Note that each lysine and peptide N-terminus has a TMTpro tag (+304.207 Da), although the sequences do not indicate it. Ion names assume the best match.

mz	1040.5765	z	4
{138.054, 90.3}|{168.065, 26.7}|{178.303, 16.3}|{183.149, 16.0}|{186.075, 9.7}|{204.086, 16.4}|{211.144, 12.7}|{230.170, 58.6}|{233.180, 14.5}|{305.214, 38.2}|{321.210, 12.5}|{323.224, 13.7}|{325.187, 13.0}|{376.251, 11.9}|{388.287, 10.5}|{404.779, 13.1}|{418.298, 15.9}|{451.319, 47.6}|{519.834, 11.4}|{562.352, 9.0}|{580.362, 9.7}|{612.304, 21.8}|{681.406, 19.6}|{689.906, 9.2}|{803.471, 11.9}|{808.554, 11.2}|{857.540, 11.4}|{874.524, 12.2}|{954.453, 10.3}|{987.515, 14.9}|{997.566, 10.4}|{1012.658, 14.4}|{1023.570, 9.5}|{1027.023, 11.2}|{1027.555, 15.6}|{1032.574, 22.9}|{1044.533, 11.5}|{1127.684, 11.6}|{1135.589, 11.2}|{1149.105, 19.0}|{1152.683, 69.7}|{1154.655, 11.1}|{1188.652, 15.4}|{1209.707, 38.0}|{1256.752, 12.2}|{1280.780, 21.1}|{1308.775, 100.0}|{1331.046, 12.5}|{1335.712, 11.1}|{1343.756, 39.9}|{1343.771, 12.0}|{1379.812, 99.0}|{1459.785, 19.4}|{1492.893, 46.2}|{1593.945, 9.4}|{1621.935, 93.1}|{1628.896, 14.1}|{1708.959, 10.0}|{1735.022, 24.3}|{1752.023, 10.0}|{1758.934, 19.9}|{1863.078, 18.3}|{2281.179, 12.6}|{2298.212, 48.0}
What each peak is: y_1 +K = 451.319, y_2 +E = 580.362, y_3 +K = 1012.658, y_4 +D = 1127.684, y_6 +SE = 1343.771, y_9 +GLD = 1628.896, y_15(2+) = 1149.105, b_1 +A = 376.251, b_2 +K = 808.554, b_2(2+) = 404.779, b_5 +TQD = 1152.683, b_6 +G = 1209.707, b_7 +V = 1308.775, b_8 +A = 1379.812, b_9 +L = 1492.893, b_10 +E = 1621.935, b_11 +I = 1735.022, b_12 +Q = 1863.078, y_2-H2O = 562.352, b_8-H2O(2+) = 681.406, a_7 = 1280.780, a_10 = 1593.945, int. PL-CO = 183.149, int. PL = 211.144, int. PLN = 325.187, cleaved tag = 305.214
Best match: AKTQDGVALEIQPLNSQEGLDSEDKEK
How sure: 0.99
Molecular formula: C155[13C]28H304N38[15N]8O61
Protein match: Plasma membrane calcium-transporting ATPase 4 (Atp2b4, Q6Q477)
Species: Mus musculus
Neutral mass: 4158.277 Da

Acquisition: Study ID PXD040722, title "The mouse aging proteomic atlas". Sample organism: Mus musculus. Sample conditions: strain: C57BL/6J; genotype: wild type; mixed in run: ages 6, 15, 24 and 30 months. The peptides result from digestion with trypsin. The instrument in this experiment was Orbitrap Fusion Lumos.